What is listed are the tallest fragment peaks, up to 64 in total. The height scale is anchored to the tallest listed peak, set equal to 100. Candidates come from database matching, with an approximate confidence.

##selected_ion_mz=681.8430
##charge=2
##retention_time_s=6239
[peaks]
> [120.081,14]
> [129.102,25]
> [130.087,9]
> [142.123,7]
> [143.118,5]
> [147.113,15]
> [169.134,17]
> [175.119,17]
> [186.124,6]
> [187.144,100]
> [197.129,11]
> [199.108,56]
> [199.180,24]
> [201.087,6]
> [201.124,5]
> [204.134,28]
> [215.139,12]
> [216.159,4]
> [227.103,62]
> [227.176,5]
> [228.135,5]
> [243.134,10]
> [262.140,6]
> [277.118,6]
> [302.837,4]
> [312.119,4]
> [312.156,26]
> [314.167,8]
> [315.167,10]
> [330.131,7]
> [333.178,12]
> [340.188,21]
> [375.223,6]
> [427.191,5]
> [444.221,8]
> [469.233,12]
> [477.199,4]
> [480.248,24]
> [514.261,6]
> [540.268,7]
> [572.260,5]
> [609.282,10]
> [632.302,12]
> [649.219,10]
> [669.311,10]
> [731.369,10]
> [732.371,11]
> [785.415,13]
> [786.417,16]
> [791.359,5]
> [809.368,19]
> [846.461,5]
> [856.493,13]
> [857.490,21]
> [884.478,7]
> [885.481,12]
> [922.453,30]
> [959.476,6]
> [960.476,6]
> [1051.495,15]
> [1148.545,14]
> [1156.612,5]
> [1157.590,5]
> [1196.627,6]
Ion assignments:
147.11 y1
204.13 y2
333.18 y3
480.25 y4
609.28 y5
809.37 y7
922.45 y8
1051.50 y9
1148.55 y10
215.14 b2
129.10 y1-H2O
130.09 y1-NH3
186.12 y2-H2O
315.17 y3-H2O
791.36 y7-H2O
197.13 b2-H2O
187.14 a2
312.12 internal-EAE-H2O
330.13 internal-EAE
340.19 internal-IPE
469.23 internal-PELE
477.20 internal-EAEF
540.27 internal-PELEA
669.31 internal-PELEAE
120.08 immonium F
Peptide candidates:
#1 TIPELEAEFEGK	99%
Mods: none | Molecular formula: C61H95N13O22 | Theoretical neutral mass: 1361.6715 Da | Precursor mass error: -0.0 ppm | Matched intensity: 48% | Bonds covered: 9 of 11 | Organism: Proteus mirabilis
Probably mixed in: RVEELTGVPVDIVSTGPDR, 3+, precursor 680.36. Ions: y1 175.12, y4 444.22, b4 514.26, y6 632.30, y7 731.37, b7 785.42, y9 959.48

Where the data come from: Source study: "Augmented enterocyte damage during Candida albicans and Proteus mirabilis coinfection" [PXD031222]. Species in the dataset: Candida albicans and Proteus mirabilis HI4320. The study asks why coinfection of enterocytes with Candida albicans and Proteus mirabilis causes more host cell damage than either microbe alone. For proteomics, P. mirabilis was grown in plain cell culture medium (KBM) or in Candida-conditioned KBM (CCM) for 5 h. Bacterial pellets (proteome) and supernatants (secretome) were analysed to compare hemolysin HpmA abundance. Sample conditions: strain: HI4320; medium: KBM cell culture medium; treatment: none (unconditioned medium); time: 5 h. Protease used: trypsin. MS/MS acquired on Q Exactive HF.